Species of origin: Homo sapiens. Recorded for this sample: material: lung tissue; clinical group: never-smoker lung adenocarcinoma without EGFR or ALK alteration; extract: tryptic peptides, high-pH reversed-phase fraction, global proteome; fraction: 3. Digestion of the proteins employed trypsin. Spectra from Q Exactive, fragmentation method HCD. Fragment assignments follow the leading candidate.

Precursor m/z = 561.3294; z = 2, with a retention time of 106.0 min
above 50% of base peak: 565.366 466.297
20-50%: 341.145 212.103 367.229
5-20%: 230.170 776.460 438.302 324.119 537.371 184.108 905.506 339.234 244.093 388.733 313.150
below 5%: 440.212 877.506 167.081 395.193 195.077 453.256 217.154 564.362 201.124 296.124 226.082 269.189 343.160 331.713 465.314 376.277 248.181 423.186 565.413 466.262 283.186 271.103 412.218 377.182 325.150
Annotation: int(PN-CO) (184.108), int(PN) (212.103), y2 (217.154), int(NE-H2O) (226.082), cleaved tag (230.170), int(NE) (244.093), int(NEV-H2O) (325.150), b4^2+ (331.713), a1 (339.234), int(PNE) (341.145), int(NEV) (343.160), b1 (367.229), b5^2+ (388.733), a2 (438.302), int(VPNE) (440.212), b6^2+ (453.256), b2 (466.297), a3 (537.371), b3 (565.366), b5 (776.460), a6 (877.506), b6 (905.506)
Peptide call: [+229.1629]-HVVPNEVV [95%]
Calculated mass: 1120.6443 Da | Precursor mass error: -0.1 ppm | Matched intensity: 89% | Precursor neutral mass: 1120.644 Da | Cleavage: one end was not made by the enzyme | Order not fixed by the main ion series: none